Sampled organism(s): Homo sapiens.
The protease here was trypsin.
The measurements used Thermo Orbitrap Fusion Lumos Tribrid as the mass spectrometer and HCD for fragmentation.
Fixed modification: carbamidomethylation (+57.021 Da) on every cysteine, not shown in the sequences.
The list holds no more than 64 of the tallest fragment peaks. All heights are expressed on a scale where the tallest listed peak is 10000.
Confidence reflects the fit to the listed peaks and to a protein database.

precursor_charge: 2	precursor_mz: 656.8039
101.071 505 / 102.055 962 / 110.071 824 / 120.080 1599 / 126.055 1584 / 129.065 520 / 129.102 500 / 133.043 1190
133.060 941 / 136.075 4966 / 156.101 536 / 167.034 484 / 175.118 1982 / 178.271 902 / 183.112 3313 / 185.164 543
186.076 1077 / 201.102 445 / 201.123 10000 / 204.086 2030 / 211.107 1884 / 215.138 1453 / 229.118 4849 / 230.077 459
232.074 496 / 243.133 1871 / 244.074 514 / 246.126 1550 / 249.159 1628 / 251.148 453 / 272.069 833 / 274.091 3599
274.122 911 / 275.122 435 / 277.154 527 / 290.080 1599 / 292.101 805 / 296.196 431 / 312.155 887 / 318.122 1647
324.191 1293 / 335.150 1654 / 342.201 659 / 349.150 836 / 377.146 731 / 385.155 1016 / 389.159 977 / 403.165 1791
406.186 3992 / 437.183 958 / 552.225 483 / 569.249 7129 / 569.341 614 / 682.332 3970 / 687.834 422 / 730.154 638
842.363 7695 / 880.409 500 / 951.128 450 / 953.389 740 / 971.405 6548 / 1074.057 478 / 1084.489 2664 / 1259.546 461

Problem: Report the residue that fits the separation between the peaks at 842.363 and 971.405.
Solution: The gap equals 129.042 and corresponds to glutamate (E), which has a residue mass of 129.043.

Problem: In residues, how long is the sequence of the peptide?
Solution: 10 residues long.

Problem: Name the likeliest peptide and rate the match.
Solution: EVIECLYACR
Confidence: almost certain, 99%

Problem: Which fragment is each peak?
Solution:
y1 175.118
y2 335.150
y3 406.186
y4 569.249
y5 682.332
y6 842.363
y7 971.405
y8 1084.489
b2 229.118
b3 342.201
y2-17 318.122
y3-17 389.159
y4-17 552.225
y7-18 953.389
b2-18 211.107
b3-18 324.191
a1 102.055
a2 201.123
IE-28 internal 215.138
AC internal 232.074
IE internal 243.133
CL-28 internal 246.126
LY-28 internal 249.159
EC-18 internal 272.069
CL internal 274.122
LY internal 277.154
EC internal 290.080
IEC-18 internal 385.155
IEC internal 403.165
CLY internal 437.183
imm(C(cam)) 133.043
imm(Y) 136.075

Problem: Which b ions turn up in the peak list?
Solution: b2 and b3.

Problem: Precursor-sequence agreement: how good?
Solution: The calculated m/z comes out at 656.8048, for an error of -1.4 ppm.

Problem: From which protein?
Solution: Calsyntenin-3 (CLSTN3, Q9BQT9), residues 541 to 550.